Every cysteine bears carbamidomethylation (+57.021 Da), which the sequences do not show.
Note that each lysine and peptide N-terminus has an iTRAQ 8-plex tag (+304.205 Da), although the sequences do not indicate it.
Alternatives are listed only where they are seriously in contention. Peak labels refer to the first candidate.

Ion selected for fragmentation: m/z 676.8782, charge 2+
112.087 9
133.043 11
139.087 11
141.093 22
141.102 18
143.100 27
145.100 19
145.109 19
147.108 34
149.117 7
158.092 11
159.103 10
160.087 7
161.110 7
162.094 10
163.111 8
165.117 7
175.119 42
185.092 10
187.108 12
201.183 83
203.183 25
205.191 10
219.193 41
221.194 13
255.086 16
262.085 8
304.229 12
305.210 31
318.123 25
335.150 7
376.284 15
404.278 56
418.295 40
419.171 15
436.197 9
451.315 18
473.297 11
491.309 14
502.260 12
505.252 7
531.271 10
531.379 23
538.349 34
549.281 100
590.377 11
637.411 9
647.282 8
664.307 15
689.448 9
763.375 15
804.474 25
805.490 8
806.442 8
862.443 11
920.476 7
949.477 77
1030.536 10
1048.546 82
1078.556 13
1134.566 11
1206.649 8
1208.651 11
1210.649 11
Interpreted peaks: imm(R-NH3) = 112.087; imm(C(cam)) = 133.043; y1-NH3 = 158.092; y1 = 175.119; tag ion = 305.210; y2-NH3 = 318.123; y2 = 335.150; a1 = 376.284; b1 = 404.278; y3-NH3 = 419.171; y3 = 436.197; b2-H2O = 473.297; b2 = 491.309; y4-H2O = 531.271; y4 = 549.281; b3 = 590.377; y5-NH3 = 647.282; y5 = 664.307; b4 = 689.448; y6 = 763.375; b5 = 804.474; y7 = 862.443; y8 = 949.477
Ranking:
  VSVVDLTCR: very strong, 99%
Chemical formula: C50[13C]7H101N16[15N]O18S; Matched intensity: 42%; Backbone bonds with an ion: 8 of 8; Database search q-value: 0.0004; Precursor neutral mass: 1351.742 Da; Stretches of unproven order: none

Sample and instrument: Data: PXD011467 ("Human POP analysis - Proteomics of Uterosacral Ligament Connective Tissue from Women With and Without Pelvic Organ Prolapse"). The sample was obtained from Homo sapiens. Sample details: material: uterosacral ligament connective tissue. Peptides were produced with trypsin as the protease. Instrument used: Q Exactive.